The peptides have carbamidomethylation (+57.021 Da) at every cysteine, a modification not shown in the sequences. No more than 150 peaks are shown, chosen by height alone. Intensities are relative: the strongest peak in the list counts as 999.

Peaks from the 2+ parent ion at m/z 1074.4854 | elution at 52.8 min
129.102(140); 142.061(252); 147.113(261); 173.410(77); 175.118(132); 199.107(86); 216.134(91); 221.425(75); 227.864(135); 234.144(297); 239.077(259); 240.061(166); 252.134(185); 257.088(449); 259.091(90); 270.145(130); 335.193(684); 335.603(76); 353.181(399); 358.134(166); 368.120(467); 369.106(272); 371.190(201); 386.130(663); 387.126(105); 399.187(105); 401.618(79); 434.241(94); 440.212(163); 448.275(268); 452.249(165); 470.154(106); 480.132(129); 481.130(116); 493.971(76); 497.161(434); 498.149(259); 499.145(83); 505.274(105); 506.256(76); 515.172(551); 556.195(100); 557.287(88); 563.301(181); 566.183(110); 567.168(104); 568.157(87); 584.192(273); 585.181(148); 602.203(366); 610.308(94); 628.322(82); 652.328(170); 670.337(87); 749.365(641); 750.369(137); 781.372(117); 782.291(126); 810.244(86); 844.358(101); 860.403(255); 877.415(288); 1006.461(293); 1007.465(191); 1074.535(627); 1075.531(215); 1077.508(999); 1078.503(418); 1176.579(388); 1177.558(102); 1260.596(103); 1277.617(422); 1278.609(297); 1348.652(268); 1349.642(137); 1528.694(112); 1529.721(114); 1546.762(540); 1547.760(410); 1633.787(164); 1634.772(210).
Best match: unknown
Measured neutral mass: 2146.956 Da

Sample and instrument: The analysed material came from Homo sapiens. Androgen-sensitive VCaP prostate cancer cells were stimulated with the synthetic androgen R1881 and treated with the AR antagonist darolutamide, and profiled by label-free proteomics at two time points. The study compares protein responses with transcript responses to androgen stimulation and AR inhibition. The sample was digested using trypsin. Spectra were acquired by HCD fragmentation; the instrument was Q Exactive Plus.